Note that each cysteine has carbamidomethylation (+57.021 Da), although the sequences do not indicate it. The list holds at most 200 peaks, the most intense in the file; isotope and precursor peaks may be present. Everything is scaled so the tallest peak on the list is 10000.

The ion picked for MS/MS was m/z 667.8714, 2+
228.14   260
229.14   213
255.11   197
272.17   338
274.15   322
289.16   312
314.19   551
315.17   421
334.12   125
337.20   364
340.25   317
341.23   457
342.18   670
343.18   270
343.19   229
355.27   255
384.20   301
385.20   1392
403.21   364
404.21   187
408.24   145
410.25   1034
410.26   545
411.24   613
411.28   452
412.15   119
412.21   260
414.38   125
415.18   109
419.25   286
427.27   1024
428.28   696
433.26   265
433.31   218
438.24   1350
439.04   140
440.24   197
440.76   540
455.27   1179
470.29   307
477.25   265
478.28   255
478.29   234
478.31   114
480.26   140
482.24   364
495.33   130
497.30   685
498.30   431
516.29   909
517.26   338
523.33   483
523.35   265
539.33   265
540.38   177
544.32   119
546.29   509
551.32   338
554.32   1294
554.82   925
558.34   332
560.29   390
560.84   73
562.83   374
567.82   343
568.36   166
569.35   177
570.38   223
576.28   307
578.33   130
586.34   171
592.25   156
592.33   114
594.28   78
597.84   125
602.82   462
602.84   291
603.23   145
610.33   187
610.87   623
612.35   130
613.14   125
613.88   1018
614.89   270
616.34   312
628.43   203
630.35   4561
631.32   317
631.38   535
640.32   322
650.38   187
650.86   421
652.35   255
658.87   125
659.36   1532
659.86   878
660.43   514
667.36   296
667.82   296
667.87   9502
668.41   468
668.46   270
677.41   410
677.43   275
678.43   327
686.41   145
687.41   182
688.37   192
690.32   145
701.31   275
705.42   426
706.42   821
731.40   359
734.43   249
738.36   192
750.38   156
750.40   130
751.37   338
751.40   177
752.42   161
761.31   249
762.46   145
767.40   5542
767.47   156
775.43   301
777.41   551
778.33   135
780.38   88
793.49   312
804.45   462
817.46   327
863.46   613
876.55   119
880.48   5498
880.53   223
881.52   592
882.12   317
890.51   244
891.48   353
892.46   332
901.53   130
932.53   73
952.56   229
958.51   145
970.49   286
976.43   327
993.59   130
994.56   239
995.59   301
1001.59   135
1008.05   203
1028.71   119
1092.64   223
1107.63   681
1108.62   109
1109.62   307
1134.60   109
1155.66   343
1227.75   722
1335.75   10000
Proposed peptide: GGINILHNLNNR
Assignment confidence: firm
Modified residues: none; Formula: C56H95N21O17; Calculated monoisotopic mass: 1333.7215 Da; Precursor mass error: +5.1 ppm; Share of listed intensity explained: 45%; Bond coverage: 8 of 11; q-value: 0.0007; Observed mass: 1333.728 Da
Annotated peaks: 667.87 prec++ | 767.40 y6 | 880.48 y7 | 630.35 y5 | 659.36 prec-NH3++ | 385.20 y3-H2O | 438.24 b5-NH3 | 554.32 y9++ | 455.27 b5 | 554.82 y9++ M+1 | 516.29 y4 | 659.86 prec-NH3++ M+1 | 1107.63 y9 | 342.18 b4 | 863.46 y7-NH3 | 314.19 a4 | 705.42 b7 | 403.21 y3 | 551.32 b6-NH3 | 289.16 y2 | 384.20 y6++ | 228.14 b3 | 687.41 b7-H2O | 568.36 b6 | 750.38 y6-NH3 | 658.87 prec-H2O++ | 932.53 b9

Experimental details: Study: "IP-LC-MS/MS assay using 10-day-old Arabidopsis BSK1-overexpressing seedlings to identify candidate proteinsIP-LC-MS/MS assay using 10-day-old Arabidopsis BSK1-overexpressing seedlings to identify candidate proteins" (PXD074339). The biological material was derived from Arabidopsis thaliana. Conditions of this sample: material: seedlings; time: 10 days; extract: anti-GFP immunoprecipitation. Proteins were proteolysed with trypsin. Precursors were fragmented using CID; instrument: timsTOF Pro.